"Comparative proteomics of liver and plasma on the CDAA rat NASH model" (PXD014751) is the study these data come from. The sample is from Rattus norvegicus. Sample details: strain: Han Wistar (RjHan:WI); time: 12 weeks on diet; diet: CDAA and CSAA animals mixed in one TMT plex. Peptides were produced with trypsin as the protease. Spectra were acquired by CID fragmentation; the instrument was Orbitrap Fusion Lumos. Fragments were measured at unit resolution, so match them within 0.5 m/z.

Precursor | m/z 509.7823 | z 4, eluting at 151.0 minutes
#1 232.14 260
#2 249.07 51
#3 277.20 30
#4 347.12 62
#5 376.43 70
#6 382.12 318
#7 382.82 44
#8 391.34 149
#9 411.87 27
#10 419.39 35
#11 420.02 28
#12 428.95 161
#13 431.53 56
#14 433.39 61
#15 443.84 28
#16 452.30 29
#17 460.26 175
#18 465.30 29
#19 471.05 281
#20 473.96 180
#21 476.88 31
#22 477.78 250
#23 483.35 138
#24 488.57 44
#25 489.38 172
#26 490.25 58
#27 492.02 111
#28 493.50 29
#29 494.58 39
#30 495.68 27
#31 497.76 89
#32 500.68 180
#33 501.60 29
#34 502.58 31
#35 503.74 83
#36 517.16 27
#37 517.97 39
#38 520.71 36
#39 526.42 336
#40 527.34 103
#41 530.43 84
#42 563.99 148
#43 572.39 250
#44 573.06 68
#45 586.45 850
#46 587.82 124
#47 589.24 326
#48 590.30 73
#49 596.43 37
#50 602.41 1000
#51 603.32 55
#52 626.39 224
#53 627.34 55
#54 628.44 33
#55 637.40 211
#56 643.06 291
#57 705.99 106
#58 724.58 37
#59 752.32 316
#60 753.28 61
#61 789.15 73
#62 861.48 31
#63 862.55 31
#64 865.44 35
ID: [TMT6plex]-IALVHVDGHLYELDGR
Confidence in the match: 0.99
Modifications: a TMT 6/10/11-plex tag on the N-terminus
Calculated mass: 2035.1054 Da
Precursor error: -2.6 ppm
Cleavages seen: 11 of 15
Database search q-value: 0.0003
Observed mass: 2035.100 Da
Stretches of unproven order: I1-V4, G15-R16
Ions assigned:
232.14 y2
347.12 y3
382.12 b5^2
391.34 b9^3
428.95 b10^3
460.26 y4
471.05 y12^3
483.35 b11^3
489.38 b7^2
517.97 b8^2
526.42 b12^3
530.43 y9^2
563.99 b13^3
586.45 b9^2
587.82 y10^2
589.24 y5
590.30 y5+i
602.41 b14^3
626.39 b4
627.34 b4+i
637.40 y11^2
643.06 b10^2
705.99 y12^2
724.58 b11^2
752.32 y6
753.28 y6+i
862.55 b6
865.44 y7